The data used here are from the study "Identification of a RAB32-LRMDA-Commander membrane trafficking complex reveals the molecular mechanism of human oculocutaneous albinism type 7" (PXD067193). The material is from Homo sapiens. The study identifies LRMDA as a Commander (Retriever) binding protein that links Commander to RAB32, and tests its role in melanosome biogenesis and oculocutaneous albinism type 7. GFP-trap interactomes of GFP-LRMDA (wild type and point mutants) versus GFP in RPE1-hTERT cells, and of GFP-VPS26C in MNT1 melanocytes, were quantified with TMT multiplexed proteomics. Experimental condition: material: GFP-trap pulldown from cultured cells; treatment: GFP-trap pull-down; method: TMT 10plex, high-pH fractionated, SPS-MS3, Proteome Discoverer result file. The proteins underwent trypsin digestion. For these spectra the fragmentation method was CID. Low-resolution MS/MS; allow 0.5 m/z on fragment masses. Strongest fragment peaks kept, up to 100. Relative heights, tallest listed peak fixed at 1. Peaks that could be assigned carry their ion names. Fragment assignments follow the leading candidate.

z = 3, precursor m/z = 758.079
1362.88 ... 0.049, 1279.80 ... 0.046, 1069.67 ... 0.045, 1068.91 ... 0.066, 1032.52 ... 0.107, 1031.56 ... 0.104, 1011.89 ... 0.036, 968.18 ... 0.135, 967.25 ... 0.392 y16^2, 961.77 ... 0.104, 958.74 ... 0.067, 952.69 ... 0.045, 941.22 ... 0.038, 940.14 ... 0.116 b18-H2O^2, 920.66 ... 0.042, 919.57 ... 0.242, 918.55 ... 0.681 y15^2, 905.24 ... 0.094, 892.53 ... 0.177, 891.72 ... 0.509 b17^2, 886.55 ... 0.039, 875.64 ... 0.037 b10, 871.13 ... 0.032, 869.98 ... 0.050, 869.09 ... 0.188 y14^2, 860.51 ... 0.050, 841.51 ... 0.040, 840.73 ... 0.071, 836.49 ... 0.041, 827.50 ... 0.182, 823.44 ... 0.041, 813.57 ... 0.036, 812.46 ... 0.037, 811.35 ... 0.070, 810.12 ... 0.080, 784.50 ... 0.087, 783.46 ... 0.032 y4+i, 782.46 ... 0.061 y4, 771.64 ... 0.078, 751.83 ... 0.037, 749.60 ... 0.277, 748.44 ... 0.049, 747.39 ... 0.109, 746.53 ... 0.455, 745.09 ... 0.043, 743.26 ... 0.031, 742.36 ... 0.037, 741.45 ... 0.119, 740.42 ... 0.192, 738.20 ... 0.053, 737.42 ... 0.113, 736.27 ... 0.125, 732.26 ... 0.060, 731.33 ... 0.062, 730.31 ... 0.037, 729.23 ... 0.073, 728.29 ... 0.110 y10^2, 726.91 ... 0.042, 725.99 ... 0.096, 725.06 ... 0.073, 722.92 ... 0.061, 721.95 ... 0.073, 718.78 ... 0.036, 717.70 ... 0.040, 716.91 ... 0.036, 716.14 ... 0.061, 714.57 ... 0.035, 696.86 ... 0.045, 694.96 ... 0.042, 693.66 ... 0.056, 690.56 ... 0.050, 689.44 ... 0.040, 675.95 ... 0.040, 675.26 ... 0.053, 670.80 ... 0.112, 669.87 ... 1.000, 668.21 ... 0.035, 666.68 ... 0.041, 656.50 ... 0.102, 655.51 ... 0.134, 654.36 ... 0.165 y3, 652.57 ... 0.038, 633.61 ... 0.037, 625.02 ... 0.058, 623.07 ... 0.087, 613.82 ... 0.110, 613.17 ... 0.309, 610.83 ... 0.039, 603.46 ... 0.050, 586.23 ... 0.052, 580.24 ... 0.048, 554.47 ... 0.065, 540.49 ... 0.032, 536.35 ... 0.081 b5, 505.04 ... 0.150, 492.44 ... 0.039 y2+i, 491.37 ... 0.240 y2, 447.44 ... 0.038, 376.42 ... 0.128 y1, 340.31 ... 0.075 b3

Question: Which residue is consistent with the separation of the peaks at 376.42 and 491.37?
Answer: With a residue mass of 115.03, aspartate (D) matches the gap of 114.95.

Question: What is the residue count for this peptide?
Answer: The peptide is 19 residues long.

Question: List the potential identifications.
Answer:
1. LILPVGPAGGNQMLEQYDK[TMT6plex]	99%

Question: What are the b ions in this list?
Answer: b3, b5, b10 and b17.

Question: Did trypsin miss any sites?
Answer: Missed sites: 0.

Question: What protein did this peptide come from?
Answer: Protein-L-isoaspartate(D-aspartate) O-methyltransferase (PCMT1, P22061), residues 179 to 197.

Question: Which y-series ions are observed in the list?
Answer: y1, y2, y3, y4, y10, y14, y15 and y16.